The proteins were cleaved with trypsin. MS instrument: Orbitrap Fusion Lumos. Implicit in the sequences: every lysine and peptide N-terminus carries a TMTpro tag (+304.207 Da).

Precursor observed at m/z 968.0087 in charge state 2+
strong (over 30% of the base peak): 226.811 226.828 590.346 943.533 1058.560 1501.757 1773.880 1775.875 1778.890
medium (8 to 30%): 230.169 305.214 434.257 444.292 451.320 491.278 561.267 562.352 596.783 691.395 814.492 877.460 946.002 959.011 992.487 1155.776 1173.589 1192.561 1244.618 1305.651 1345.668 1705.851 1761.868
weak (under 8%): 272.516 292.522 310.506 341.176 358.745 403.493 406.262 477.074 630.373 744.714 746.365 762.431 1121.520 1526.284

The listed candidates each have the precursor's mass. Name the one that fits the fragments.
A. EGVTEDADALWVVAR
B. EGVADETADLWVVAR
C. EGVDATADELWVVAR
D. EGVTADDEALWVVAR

(D)
b and y ions that find a matching peak: 13 for A, 9 for B, 11 for C and 19 for D.

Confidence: very high
Fragment annotation:
  1058.560 y9
  943.533 y8
  1501.757 y14
  590.346 b3
  1345.668 y12
  434.257 b1
  1305.651 b10
  992.487 b7
  491.278 b2
  814.492 y7
  1244.618 y11
  562.352 a3
  1192.561 b9
  1173.589 y10
  877.460 b6
  959.011 prec-H2O 2+
  691.395 b4
  444.292 y4
  305.214 tag ion
  406.262 a1
  1121.520 b8
  762.431 b5
  630.373 y5